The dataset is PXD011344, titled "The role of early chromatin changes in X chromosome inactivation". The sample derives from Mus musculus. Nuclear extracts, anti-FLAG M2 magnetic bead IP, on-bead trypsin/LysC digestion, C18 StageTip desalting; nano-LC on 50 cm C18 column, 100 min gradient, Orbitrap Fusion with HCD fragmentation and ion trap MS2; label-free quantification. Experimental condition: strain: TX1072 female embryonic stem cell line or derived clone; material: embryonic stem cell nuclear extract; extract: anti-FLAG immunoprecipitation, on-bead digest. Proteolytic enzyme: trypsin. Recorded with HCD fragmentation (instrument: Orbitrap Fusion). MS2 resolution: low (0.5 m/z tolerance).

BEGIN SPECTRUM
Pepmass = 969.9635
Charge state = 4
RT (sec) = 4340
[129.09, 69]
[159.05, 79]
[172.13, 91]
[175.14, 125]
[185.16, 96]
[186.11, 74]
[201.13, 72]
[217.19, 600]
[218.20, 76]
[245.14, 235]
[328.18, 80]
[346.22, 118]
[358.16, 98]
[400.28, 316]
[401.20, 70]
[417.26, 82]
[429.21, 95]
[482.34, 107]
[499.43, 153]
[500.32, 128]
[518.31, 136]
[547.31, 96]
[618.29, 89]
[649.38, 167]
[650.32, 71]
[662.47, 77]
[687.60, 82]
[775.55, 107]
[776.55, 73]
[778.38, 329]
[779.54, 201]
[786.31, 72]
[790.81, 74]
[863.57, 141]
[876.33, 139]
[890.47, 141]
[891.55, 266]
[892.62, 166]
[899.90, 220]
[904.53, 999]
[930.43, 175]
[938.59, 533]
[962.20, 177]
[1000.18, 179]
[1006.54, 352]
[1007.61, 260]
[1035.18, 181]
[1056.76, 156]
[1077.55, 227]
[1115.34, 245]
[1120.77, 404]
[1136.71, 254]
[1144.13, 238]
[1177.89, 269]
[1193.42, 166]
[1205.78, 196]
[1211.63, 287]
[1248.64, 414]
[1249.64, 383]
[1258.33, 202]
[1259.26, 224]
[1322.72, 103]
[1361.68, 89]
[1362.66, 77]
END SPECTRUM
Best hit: MLTTAGQAAVGSGDAHGDRSVFADAQLGNADIEMTLER selected as M+1 (strong)
Elemental formula: C160H259N49O59S2; Bonds covered: 14 of 37; Neutral mass: 3875.825 Da (M+1 peak); Residues whose order the peaks leave open: M1-L2, A5-A8, A9-S12, G13-Q26, G28-N29, M34-T35, L36-E37
Matched peaks: 175.14 -> y(1), 417.26 -> y(3), 649.38 -> y(5), 778.38 -> y(6), 891.55 -> y(7), 1006.54 -> y(8), 1077.55 -> y(9), 1248.64 -> y(11), 1361.68 -> y(12), 930.43 -> y(26)³⁺, 1035.18 -> y(30)³⁺, 1144.13 -> y(34)³⁺, 1177.89 -> y(35)³⁺, 1211.63 -> y(36)³⁺, 245.14 -> b(2), 346.22 -> b(3), 1258.33 -> b(26)²⁺, 400.28 -> y(3)-NH3, 328.18 -> b(3)-H2O, 429.21 -> b(4)-H2O, 1056.76 -> b(22)-H2O²⁺, 217.19 -> a(2), 547.31 -> a(6), 518.31 -> y(4) or b(5), 401.20 -> y(3)-NH3 isotope, 650.32 -> y(5) isotope, 779.54 -> y(6) isotope, 892.62 -> y(7) isotope, 1007.61 -> y(8) isotope, 1249.64 -> y(11) isotope, 1362.66 -> y(12) isotope